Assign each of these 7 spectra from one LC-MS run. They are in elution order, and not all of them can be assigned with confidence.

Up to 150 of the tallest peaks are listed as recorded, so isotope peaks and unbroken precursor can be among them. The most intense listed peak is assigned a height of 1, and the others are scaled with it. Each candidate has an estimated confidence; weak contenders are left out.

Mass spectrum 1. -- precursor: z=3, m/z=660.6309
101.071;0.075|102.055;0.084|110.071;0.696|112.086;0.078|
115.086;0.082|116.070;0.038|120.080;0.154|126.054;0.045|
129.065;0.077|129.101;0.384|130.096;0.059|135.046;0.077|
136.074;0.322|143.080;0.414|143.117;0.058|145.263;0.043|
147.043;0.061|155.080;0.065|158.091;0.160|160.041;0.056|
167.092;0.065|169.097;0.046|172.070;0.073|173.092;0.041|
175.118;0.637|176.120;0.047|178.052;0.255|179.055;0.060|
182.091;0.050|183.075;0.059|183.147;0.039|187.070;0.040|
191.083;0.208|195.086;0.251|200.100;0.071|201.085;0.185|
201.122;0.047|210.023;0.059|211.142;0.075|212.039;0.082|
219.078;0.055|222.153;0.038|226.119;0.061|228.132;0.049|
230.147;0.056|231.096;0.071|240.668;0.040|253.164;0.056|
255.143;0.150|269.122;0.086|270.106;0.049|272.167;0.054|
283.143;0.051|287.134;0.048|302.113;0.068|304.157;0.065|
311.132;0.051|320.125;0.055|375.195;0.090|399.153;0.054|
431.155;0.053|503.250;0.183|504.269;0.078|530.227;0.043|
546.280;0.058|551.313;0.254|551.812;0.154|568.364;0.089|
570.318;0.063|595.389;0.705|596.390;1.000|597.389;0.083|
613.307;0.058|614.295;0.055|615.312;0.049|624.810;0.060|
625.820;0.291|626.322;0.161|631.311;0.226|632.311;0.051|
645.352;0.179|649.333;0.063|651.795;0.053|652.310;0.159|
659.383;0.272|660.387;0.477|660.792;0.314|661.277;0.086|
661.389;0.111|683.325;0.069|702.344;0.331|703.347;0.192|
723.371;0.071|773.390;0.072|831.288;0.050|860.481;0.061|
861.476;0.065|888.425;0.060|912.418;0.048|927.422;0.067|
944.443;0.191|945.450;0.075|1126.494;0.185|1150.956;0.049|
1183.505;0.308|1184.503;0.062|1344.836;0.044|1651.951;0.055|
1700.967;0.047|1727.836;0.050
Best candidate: SMTEVQAESAGNAAQQAER via the M+2 peak
Probability correct: 0.75
Close rivals: SMTEVQ[Deamidated]AESAGNAAQQAER via the M+1 peak (0.20)
A deamidated peptide is hard to tell from a heavier isotope of the unmodified one.
Peak labels for the leading candidate:
* 175.118 = y1
* 702.344 = y6
* 631.311 = y5
* 191.083 = a2
* 703.347 = y6 isotope
* 944.443 = y9
* 503.250 = y4
* 158.091 = y1-NH3
* 375.195 = y3
* 102.055 = imm E
* 112.086 = imm R-NH3
* 101.071 = imm Q
* 945.450 = y9 isotope
* 773.390 = y7
* 302.113 = b3-H2O
* 927.422 = y9-NH3
* 304.157 = y2
* 613.307 = y5-H2O
* 219.078 = b2
* 320.125 = b3
* 651.795 = y13 2+
* 431.155 = b4-H2O
* 632.311 = y5 isotope
* 287.134 = y2-NH3
* 176.120 = y1 isotope
* 530.227 = b5-H2O

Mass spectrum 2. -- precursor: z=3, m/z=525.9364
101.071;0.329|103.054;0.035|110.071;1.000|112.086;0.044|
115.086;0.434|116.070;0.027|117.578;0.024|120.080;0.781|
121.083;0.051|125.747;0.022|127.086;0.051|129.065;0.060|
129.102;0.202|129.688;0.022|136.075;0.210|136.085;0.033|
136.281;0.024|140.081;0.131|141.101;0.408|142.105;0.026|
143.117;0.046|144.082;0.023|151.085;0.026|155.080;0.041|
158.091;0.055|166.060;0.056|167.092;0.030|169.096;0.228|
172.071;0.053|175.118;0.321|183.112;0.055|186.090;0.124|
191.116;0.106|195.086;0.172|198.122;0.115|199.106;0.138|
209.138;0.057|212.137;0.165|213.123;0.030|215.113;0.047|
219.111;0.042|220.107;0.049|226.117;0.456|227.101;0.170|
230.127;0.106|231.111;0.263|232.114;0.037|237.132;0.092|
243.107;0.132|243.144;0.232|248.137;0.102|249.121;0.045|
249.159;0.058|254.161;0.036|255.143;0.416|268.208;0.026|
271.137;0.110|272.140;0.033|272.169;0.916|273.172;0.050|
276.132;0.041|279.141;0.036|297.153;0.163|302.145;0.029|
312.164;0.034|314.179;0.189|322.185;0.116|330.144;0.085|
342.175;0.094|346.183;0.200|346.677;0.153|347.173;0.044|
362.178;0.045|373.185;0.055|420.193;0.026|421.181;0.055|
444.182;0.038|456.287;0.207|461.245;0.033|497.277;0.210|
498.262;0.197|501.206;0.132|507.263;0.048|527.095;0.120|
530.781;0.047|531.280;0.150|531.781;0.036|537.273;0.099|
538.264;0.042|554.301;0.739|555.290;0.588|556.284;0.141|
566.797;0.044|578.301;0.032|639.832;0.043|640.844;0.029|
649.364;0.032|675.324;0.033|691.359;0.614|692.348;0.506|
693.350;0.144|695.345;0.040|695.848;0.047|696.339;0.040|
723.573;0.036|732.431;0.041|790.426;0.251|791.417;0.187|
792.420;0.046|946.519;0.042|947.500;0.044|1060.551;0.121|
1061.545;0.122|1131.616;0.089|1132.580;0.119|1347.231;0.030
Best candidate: APQFAGGGVVHGPQ[Deamidated]PR
Probability correct: 0.95
Peak labels:
* 110.071 = imm H
* 272.169 = y2
* 120.080 = imm F
* 555.290 = y5
* 692.348 = y6
* 226.117 = internal-PQ
* 255.143 = y2-NH3
* 141.101 = a2
* 101.071 = imm Q
* 175.118 = y1
* 169.096 = b2
* 498.262 = y4
* 791.417 = y7
* 195.086 = internal-HG
* 227.101 = internal-PQ[Deamidated]
* 297.153 = b3
* 346.677 = y6 2+
* 531.280 = y11 2+
* 693.350 = y6 isotope
* 199.106 = internal-PQ[Deamidated]-CO
* 243.107 = internal-AGGG
* 1061.545 = y11
* 1060.551 = b12-H2O
* 1132.580 = y12
* 198.122 = internal-PQ-CO
* 271.137 = internal-GGGV
* 191.116 = internal-FA-CO
* 248.137 = internal-QF-CO
* 237.132 = internal-VH
* 129.065 = internal-AG
* 209.138 = internal-VH-CO
* 373.185 = internal-PQF
* 158.091 = y1-NH3
* 421.181 = internal-HGPQ[Deamidated]
* 172.071 = internal-GGG
* 121.083 = imm F isotope
* 127.086 = internal-GP-CO
* 273.172 = y2 isotope
* 695.848 = y14-NH3 2+
* 792.420 = y7 isotope
* 566.797 = y12 2+
* 947.500 = y9
* 112.086 = imm R-NH3
* 219.111 = internal-FA
* 538.264 = y5-NH3
* 276.132 = internal-QF
* 155.080 = internal-GP
* 254.161 = y2-H2O
* 531.781 = y11 2+ isotope
* 279.141 = b3-H2O
* 272.140 = internal-GGGV isotope
* 675.324 = y6-NH3
* 167.092 = internal-HG-CO
* 142.105 = a2 isotope
* 151.085 = b2-H2O

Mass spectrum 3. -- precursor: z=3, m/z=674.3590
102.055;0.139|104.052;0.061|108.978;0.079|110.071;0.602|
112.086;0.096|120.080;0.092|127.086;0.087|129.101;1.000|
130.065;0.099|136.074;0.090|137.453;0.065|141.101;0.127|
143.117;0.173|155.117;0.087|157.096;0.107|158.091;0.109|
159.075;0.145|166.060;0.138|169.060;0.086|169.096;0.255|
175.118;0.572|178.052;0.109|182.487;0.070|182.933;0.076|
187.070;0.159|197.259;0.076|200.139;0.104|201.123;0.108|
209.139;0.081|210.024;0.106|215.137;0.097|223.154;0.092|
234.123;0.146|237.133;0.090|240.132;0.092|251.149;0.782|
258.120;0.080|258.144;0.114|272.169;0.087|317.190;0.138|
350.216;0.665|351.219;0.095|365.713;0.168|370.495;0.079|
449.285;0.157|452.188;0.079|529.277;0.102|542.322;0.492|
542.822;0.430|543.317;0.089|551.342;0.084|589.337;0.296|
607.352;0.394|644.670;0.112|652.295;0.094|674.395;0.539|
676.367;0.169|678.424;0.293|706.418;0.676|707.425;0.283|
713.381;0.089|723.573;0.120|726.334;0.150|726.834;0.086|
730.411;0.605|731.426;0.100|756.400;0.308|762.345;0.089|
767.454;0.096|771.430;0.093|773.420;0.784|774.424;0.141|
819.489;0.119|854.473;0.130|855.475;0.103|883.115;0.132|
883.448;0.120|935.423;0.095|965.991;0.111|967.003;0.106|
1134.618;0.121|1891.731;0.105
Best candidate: IHVVTGVIEGENPSTK[Carbamyl]AAR
Probability correct: 0.90
Peak labels:
* 129.101 = internal-GV-CO
* 773.420 = y7
* 251.149 = b2
* 706.418 = b7
* 350.216 = b3
* 110.071 = imm H
* 175.118 = y1
* 607.352 = b6
* 756.400 = y7-NH3
* 589.337 = y5
* 678.424 = a7
* 707.425 = b7 isotope
* 676.367 = y6
* 187.070 = internal-EG
* 449.285 = b4
* 159.075 = internal-TG
* 774.424 = y7 isotope
* 102.055 = imm E
* 317.190 = y3
* 1134.618 = b11
* 258.144 = internal-VTG
* 158.091 = y1-NH3
* 201.123 = internal-VT
* 157.096 = internal-GV
* 112.086 = imm R-NH3
* 351.219 = b3 isotope
* 223.154 = a2
* 240.132 = internal-VTG-H2O
* 237.133 = internal-HV
* 169.060 = internal-EG-H2O
* 209.139 = internal-HV-CO

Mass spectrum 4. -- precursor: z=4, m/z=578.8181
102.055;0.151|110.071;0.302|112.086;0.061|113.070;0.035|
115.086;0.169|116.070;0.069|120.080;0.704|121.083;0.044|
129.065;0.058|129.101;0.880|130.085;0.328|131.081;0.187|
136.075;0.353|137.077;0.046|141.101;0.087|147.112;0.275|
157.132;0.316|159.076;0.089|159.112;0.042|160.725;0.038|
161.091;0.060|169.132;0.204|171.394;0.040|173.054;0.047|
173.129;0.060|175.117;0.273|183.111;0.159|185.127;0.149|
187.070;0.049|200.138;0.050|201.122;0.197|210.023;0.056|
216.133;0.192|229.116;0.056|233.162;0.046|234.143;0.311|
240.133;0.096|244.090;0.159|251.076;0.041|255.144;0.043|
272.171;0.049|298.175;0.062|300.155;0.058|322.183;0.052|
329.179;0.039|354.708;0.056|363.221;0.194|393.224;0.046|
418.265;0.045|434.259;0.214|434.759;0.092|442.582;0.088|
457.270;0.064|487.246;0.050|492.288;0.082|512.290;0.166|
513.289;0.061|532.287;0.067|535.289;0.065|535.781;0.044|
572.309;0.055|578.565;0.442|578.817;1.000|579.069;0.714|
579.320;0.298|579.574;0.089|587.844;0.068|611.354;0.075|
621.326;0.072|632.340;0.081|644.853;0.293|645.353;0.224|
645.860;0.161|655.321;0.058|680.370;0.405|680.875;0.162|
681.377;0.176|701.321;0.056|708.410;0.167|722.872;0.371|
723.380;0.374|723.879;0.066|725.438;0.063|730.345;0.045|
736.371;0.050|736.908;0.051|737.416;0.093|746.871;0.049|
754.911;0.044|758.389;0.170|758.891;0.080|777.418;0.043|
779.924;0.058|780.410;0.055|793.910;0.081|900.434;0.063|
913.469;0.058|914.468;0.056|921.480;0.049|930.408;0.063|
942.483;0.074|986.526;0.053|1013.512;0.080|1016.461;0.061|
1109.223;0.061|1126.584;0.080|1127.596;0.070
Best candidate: FLRDVLGADRVSDAAPVTRPR via the M+1 peak
Probability correct: 0.90
Peak labels:
* 578.817 = precursor 4+ isotope
* 579.069 = precursor 4+ 2nd isotope
* 120.080 = imm F
* 578.565 = precursor 4+
* 723.380 = b13 2+ isotope
* 722.872 = b13 2+
* 579.320 = precursor 4+ 3rd isotope
* 175.117 = y1
* 434.259 = y8 2+
* 363.221 = y6 2+
* 758.389 = b14 2+
* 708.410 = y6-NH3
* 512.290 = y4-NH3
* 244.090 = internal-GAD
* 240.133 = internal-AAP
* 434.759 = y8 2+ isotope
* 793.910 = b15 2+
* 632.340 = y18 3+
* 758.891 = b14 2+ isotope
* 1126.584 = b10-NH3
* 611.354 = y5-NH3
* 942.483 = b18 2+
* 1127.596 = b10-NH3 isotope
* 532.287 = b4
* 723.879 = b13 2+ 2nd isotope
* 535.289 = y10 2+
* 725.438 = y6
* 298.175 = internal-PVT
* 513.289 = y4-NH3 isotope
* 112.086 = imm R-NH3
* 354.708 = y6-NH3 2+
* 572.309 = b10 2+
* 272.171 = y2
* 233.162 = a2
* 121.083 = imm F isotope
* 255.144 = y2-NH3

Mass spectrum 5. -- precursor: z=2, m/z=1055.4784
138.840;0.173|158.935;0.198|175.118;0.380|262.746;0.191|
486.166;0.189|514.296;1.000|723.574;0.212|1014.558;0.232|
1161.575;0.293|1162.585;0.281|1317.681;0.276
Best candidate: ASETC[Carbamidomethyl]NEGVFSANVEPLER via the M+1 peak
Probability correct: 0.60
Close rivals: something else (0.40)
Peak labels:
* 514.296 = y4
* 175.118 = y1
* 1161.575 = y10
* 1162.585 = y10 isotope
* 1317.681 = y12

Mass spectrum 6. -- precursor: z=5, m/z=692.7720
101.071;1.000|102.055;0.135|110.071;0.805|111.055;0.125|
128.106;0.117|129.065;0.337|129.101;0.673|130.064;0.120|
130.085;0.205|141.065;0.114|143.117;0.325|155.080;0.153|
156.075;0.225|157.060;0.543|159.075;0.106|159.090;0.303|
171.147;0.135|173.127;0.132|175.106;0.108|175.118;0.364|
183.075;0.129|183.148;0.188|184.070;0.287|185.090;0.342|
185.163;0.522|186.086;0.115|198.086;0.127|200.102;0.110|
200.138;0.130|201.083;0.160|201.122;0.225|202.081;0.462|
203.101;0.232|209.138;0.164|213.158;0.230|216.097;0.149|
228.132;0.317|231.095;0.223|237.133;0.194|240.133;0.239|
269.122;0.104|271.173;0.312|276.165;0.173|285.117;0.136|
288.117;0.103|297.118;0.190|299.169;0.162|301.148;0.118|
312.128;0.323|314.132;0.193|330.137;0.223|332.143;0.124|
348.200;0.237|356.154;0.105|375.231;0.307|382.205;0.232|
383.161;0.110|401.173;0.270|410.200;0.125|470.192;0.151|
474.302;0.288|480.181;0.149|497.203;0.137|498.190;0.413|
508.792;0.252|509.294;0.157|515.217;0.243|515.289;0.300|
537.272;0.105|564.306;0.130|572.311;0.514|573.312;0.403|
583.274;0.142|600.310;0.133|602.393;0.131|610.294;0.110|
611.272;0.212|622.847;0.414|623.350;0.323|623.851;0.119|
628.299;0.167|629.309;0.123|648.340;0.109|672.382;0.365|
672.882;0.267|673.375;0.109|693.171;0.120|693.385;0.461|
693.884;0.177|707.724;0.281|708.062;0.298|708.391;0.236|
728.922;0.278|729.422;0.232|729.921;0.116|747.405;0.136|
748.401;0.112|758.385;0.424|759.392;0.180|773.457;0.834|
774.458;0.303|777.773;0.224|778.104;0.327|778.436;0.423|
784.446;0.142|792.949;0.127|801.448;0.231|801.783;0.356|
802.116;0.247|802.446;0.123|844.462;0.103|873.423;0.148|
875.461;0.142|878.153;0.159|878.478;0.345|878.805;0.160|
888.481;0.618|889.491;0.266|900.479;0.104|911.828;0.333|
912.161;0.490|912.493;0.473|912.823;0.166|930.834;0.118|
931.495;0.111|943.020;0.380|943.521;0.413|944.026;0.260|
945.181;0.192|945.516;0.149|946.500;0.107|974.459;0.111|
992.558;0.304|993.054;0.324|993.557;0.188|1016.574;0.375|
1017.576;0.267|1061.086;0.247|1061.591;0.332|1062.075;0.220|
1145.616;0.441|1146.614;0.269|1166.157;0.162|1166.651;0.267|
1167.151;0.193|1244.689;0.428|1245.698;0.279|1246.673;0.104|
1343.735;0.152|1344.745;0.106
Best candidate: [Carbamidomethyl]-GSQAGGIVTTEAPIHVSNVQLVVEKDGNKVVTR
Probability correct: 0.50
Close rivals: something else (0.50)
Peak labels:
* 101.071 = imm Q
* 773.457 = y7
* 110.071 = imm H
* 888.481 = y8
* 185.163 = internal-IV-CO
* 912.161 = y25 3+ isotope
* 912.493 = y25 3+ 2nd isotope
* 202.081 = b2
* 1145.616 = y10
* 1244.689 = y11
* 778.436 = y21 3+ 2nd isotope
* 622.847 = y11 2+
* 943.521 = y17 2+ isotope
* 498.190 = b6-NH3
* 943.020 = y17 2+
* 1016.574 = y9
* 672.382 = y12 2+
* 175.118 = y1
* 801.783 = y22 3+ isotope
* 185.090 = internal-TT-H2O
* 129.065 = internal-AG
* 911.828 = y25 3+
* 1061.591 = y19 2+ isotope
* 778.104 = y21 3+ isotope
* 993.054 = y18 2+ isotope
* 312.128 = b3-H2O
* 623.350 = y11 2+ isotope
* 228.132 = internal-VQ
* 375.231 = y3
* 992.558 = y18 2+
* 774.458 = y7 isotope
* 708.062 = y19 3+ isotope
* 474.302 = y4
* 184.070 = b2-H2O
* 707.724 = y19 3+
* 1245.698 = y11 isotope
* 728.922 = y13 2+
* 401.173 = b4
* 1146.614 = y10 isotope
* 672.882 = y12 2+ isotope
* 1166.651 = y21 2+ isotope
* 1017.576 = y9 isotope
* 889.491 = y8 isotope
* 944.026 = y17 2+ 2nd isotope
* 508.792 = y9 2+
* 1061.086 = y19 2+
* 802.116 = y22 3+ 2nd isotope
* 515.217 = b6
* 348.200 = internal-PIH
* 708.391 = y19 3+ 2nd isotope
* 729.422 = y13 2+ isotope
* 203.101 = internal-TT
* 801.448 = y22 3+
* 213.158 = internal-IV
* 201.122 = internal-VT
* 777.773 = y21 3+
* 231.095 = internal-TE
* 330.137 = b3
* 611.272 = b7-NH3
* 237.133 = internal-HV
* 1167.151 = y21 2+ 2nd isotope
* 314.132 = internal-TTE-H2O
* 993.557 = y18 2+ 2nd isotope
* 276.165 = y2
* 628.299 = b7
* 912.823 = y25 3+ 3rd isotope
* 209.138 = internal-HV-CO
* 1166.157 = y21 2+
* 299.169 = internal-AGGI
* 878.153 = y24 3+
* 509.294 = y9 2+ isotope
* 216.097 = internal-SQ
* 784.446 = y14-NH3 2+
* 497.203 = b6-H2O
* 102.055 = imm E
* 173.127 = internal-VT-CO
* 602.393 = y5
* 200.138 = internal-VQ-CO
* 564.306 = y10-H2O 2+
* 198.086 = internal-SQ-H2O
* 792.949 = y14 2+
* 332.143 = internal-TTE
* 802.446 = y22 3+ 3rd isotope
* 623.851 = y11 2+ 2nd isotope
* 301.148 = internal-VSN
* 729.921 = y13 2+ 2nd isotope
* 186.086 = internal-AGG
* 610.294 = b7-H2O
* 383.161 = b4-H2O
* 200.102 = internal-QA
* 648.340 = internal-PIHVSN
* 175.106 = internal-TT-CO
* 844.462 = y23 3+

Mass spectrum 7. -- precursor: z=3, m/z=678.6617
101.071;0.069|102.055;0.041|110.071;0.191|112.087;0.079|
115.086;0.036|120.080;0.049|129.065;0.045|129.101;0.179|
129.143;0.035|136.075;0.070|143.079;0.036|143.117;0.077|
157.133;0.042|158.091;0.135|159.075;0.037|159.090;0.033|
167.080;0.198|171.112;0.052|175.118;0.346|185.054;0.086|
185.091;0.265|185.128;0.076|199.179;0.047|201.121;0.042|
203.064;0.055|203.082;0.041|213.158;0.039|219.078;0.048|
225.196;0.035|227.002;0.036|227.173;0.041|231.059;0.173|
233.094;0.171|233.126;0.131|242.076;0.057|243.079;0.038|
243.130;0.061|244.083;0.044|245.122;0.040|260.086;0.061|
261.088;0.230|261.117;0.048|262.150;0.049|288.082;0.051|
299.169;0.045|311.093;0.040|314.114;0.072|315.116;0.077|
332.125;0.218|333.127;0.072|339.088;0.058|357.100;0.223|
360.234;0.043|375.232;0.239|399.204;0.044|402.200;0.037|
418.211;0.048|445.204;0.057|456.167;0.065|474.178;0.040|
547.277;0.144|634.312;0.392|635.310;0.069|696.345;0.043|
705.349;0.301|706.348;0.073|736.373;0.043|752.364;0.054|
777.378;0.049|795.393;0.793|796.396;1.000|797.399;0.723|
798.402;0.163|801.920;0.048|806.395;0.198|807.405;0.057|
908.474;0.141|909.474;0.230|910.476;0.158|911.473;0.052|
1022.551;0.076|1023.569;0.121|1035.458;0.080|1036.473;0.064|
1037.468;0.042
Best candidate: DDGSVLLGLQNDTASGDISR via the M+1 peak
Probability correct: 0.99
Peak labels:
* 634.312 = y6
* 175.118 = y1
* 705.349 = y7
* 375.232 = y3
* 357.100 = b4-H2O
* 806.395 = y8
* 231.059 = b2
* 547.277 = y5
* 158.091 = y1-NH3
* 1035.458 = y10
* 112.087 = imm R-NH3
* 706.348 = y7 isotope
* 635.310 = y6 isotope
* 101.071 = imm Q
* 456.167 = b5-H2O
* 260.086 = a3
* 807.405 = y8 isotope
* 203.064 = a2
* 288.082 = b3
* 262.150 = y2
* 299.169 = internal-GLQ
* 245.122 = y2-NH3
* 474.178 = b5

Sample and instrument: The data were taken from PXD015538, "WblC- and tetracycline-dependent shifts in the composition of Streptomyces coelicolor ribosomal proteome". The sample comes from Streptomyces coelicolor A3(2). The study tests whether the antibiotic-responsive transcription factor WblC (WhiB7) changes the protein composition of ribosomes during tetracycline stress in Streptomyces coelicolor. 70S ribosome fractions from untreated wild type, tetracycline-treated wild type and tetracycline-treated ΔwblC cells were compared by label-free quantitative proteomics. YEME cultures treated with 0.25 µg/ml tetracycline for 2 h; 70S ribosomes purified by sucrose gradient, urea denatured, reduced, alkylated, trypsin digested, C18 cleaned; nanoLC C18 100 min gradient, Q Exactive HCD, label-free quantification in MaxQuant. Sample details: strain: A3(2); material: 70S ribosome fraction; genotype: wild type; treatment: untreated. The proteins underwent trypsin digestion. Fragment spectra were generated by HCD and measured on Q Exactive.